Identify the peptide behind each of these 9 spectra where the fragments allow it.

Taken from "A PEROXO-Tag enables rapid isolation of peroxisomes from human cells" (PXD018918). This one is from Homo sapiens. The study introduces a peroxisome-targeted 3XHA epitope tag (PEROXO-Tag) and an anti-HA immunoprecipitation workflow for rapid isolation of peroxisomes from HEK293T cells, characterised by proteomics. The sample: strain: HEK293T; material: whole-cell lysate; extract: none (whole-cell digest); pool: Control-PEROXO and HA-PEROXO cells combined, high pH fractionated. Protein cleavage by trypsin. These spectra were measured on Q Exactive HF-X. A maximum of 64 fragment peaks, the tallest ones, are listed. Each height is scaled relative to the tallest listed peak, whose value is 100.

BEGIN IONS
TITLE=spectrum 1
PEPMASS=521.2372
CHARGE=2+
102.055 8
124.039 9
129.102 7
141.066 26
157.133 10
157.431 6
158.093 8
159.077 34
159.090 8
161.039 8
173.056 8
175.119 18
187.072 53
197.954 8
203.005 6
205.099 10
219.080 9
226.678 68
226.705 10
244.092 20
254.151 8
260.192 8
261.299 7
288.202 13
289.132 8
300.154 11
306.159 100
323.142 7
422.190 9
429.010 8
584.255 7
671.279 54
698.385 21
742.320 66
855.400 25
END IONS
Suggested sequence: GELASYDMR
Estimated confidence: 0.99
Precursor mass error: +0.1 ppm
Cleavages seen: 6 of 8
Protein's organism: Homo sapiens
Stretches of unproven order: G1-E2, Y6-D7
Peak identities: y1 175.119, y2 306.159, y4 584.255, y5 671.279, y6 742.320, y7 855.400, b2 187.072, b3 300.154, y1-NH3 158.093, y2-NH3 289.132, a2 159.077, Imm-E 102.055

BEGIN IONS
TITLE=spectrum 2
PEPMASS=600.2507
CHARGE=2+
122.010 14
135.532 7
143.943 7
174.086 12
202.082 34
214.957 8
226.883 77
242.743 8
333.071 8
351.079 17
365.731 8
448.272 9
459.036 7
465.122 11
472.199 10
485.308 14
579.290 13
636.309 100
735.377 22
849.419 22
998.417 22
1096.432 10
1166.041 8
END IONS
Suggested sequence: NSC[+45.9877]NVGGGGGGFK
Estimated confidence: 0.90
Precursor mass error: +0.8 ppm
Cleavages seen: 5 of 12
Protein's organism: Homo sapiens
Stretches of unproven order: N1-S2, G7-K13
Peak identities: y7 579.290, y8 636.309, y9 735.377, y10 849.419, y11 998.417, b2 202.082, b3 351.079, b4 465.122, b3-H2O 333.071, a2 174.086

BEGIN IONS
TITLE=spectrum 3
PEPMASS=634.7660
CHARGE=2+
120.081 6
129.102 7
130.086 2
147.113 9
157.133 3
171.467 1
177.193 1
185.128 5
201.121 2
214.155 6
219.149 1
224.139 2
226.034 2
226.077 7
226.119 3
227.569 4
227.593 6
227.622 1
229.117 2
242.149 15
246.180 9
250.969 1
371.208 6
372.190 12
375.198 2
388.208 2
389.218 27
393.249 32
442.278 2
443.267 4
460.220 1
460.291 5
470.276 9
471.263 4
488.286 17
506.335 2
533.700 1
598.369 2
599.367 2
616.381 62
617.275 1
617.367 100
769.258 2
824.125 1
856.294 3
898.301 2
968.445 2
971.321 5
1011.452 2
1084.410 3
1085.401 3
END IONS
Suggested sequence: ALLDSSENC[+45.9877]DR
Estimated confidence: 0.90
Precursor mass error: +0.1 ppm
Cleavages seen: 4 of 10
Protein's organism: Homo sapiens
Stretches of unproven order: A1-L2, S6-R11
Peak identities: y6 769.258, y7 856.294, y8 971.321, y9 1084.410, b2 185.128, y9-H2O++ 533.700, a2 157.133

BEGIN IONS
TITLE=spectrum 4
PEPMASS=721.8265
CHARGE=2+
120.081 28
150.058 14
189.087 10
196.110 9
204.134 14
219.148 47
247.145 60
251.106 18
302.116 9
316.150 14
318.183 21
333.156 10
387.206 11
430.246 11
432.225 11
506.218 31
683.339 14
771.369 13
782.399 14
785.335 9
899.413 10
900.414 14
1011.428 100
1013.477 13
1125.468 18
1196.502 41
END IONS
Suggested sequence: VFANPEDC[+45.9877]VAFGK
Estimated confidence: 0.90
Precursor mass error: +1.0 ppm
Cleavages seen: 5 of 12
Protein's organism: Homo sapiens
Stretches of unproven order: V1-F2, P5-E6, D7-F11, G12-K13
Peak identities: y2 204.134, y7 785.335, y9 1011.428, y9++ 506.218, y10 1125.468, y11 1196.502, b2 247.145, b3 318.183, b4 432.225, a2 219.148, int(FAN) 333.156, Imm-F 120.081

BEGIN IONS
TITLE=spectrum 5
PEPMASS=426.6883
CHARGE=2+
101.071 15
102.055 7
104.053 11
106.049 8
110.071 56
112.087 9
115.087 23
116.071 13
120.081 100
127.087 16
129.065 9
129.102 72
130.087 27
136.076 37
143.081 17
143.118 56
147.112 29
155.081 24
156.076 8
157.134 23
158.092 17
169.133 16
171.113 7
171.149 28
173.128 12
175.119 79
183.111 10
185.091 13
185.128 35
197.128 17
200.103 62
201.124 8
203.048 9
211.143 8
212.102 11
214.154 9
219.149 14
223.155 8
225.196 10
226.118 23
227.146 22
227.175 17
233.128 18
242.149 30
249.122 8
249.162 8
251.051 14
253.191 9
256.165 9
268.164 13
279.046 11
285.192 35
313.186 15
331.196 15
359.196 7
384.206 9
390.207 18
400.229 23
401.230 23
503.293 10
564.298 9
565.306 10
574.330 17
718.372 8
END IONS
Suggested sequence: C[+45.9877]EALSQR
Estimated confidence: 0.90
Precursor mass error: -1.1 ppm
Cleavages seen: 4 of 6
Protein's organism: Homo sapiens
Stretches of unproven order: C1-E2, S5-Q6
Peak identities: y1 175.119, y3 390.207, y4 503.293, y5 574.330, b2 279.046, y1-NH3 158.092, a2 251.051, Imm-Q 101.071, Imm-E 102.055, Imm-R-NH3 112.087

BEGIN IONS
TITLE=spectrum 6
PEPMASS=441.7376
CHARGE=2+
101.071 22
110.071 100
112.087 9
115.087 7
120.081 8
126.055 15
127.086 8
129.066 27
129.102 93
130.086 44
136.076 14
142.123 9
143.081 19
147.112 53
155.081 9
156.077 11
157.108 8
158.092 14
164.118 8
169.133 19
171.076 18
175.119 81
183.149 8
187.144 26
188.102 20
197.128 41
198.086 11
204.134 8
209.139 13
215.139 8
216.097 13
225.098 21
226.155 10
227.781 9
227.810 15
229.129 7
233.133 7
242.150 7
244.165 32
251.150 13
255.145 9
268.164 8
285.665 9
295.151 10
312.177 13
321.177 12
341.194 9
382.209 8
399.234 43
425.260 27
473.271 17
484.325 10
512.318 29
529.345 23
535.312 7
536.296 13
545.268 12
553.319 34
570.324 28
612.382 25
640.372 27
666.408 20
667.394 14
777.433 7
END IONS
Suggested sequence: [-17.0265]-QIISHSSK
Estimated confidence: 0.90
Precursor mass error: -0.0 ppm
Cleavages seen: 3 of 7
Protein's organism: Homo sapiens
Stretches of unproven order: Q1-I3, S4-H5
Peak identities: y1 147.112, y3 321.177, y5 545.268, y1-H2O 129.102, y1-NH3 130.086, a2 197.128, Imm-Q 101.071, Imm-H 110.071

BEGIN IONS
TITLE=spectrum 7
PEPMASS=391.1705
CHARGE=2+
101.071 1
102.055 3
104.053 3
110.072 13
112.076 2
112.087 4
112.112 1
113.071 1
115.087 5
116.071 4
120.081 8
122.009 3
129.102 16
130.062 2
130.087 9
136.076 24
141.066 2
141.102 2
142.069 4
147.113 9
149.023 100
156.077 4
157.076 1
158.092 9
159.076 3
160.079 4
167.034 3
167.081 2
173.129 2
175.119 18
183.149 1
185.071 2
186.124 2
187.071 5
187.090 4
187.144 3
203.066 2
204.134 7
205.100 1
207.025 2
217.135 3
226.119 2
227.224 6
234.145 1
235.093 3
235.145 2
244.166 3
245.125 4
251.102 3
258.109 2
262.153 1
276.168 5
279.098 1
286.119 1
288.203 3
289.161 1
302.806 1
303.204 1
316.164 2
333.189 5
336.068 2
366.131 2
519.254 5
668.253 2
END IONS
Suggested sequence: LC[+45.9877]GEASR
Estimated confidence: 0.90
Precursor mass error: +0.8 ppm
Cleavages seen: 5 of 6
Protein's organism: Homo sapiens
Stretches of unproven order: G3-E4
Peak identities: y1 175.119, y2 262.153, y3 333.189, y5 519.254, y6 668.253, y1-NH3 158.092, y2-NH3 245.125, y3-NH3 316.164, a2 235.093, Imm-E 102.055, Imm-R-NH3 112.087

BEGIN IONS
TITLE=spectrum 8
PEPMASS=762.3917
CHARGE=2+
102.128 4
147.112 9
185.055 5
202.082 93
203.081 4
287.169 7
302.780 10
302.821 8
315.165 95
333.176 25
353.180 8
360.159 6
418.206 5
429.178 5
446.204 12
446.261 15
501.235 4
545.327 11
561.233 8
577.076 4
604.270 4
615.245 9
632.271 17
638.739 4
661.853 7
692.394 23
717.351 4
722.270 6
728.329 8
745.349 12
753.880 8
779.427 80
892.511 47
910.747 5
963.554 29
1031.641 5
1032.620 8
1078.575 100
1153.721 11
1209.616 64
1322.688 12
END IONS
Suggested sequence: SNLMDAISFVLGEK
Estimated confidence: 0.99
Precursor mass error: -0.8 ppm
Cleavages seen: 11 of 13
Protein's organism: Homo sapiens
Stretches of unproven order: S1-N2, G12-E13
Peak identities: y1 147.112, y3 333.176, y4 446.261, y5 545.327, y6 692.394, y7 779.427, y8 892.511, y9 963.554, y10 1078.575, y11 1209.616, y12 1322.688, y12++ 661.853, b2 202.082, b3 315.165, b4 446.204, b5 561.233, b6 632.271, b7 745.349, b2-NH3 185.055, b4-NH3 429.178, b6-NH3 615.245, b7-NH3 728.329, a3 287.169, a6 604.270, prec-NH3++ 753.880, int(LMD) 360.159

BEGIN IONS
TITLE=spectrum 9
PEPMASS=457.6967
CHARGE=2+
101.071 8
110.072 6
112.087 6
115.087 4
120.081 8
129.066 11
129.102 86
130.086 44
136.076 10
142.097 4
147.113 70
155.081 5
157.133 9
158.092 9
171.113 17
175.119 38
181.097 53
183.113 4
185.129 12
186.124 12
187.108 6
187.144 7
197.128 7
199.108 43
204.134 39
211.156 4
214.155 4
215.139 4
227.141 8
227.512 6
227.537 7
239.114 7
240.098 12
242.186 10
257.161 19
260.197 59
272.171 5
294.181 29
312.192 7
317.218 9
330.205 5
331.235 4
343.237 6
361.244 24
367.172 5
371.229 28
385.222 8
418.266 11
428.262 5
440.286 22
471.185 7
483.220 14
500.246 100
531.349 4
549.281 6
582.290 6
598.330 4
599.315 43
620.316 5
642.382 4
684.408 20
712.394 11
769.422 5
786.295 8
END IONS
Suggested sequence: none found